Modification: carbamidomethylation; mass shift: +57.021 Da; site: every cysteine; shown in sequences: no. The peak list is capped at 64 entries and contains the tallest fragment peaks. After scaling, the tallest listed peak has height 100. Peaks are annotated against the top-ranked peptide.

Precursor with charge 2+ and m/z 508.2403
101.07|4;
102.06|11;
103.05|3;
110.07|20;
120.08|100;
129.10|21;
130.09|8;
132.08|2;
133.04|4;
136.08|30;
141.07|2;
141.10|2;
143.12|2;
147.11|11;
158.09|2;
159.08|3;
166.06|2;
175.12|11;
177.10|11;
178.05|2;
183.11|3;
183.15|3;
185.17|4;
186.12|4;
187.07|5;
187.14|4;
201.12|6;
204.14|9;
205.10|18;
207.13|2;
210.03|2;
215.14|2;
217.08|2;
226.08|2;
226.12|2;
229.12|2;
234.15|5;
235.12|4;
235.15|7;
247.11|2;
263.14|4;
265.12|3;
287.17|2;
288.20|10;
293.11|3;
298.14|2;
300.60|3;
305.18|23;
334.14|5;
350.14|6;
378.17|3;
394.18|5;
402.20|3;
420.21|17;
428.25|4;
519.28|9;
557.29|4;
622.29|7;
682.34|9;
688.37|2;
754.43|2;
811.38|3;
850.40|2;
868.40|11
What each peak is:
147.11,y1 +K
204.14,y2 +G
305.18,y3 +T
420.21,y4 +D
519.28,y5 +V
682.34,y6 +Y
811.38,y7 +E
868.40,y8 +G
205.10,b2 +FG
334.14,b3 +E
129.10,y1-H2O
130.09,y1-NH3
186.12,y2-H2O
287.17,y3-H2O
402.20,y4-H2O
850.40,y8-H2O
177.10,a2
141.07,internal TG-H2O
159.08,internal TG
187.07,internal GE
217.08,internal DT
235.15,internal YV-CO
263.14,internal YV
265.12,internal EY-CO
293.11,internal EY
350.14,internal GEY
378.17,internal YVD
102.06,E immonium
120.08,F immonium
136.08,Y immonium
Candidates, best first:
  FGEYVDTGK [very high]
Mods: none | Calculated monoisotopic mass: 1014.4658 Da | Cleavages seen: 8 of 8 | Protein's organism: Homo sapiens | Observed mass: 1014.466 Da
Likely co-fragmented peptide: KADLENQVDLCSK [z=3] - y2 234.15, y3 394.18, b4 428.25, b5 557.29, y5 622.29

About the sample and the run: Source organism: Homo sapiens. Conditions of this sample: material: ejaculated spermatozoa. Proteins were proteolysed with trypsin. Method used for fragmentation: HCD.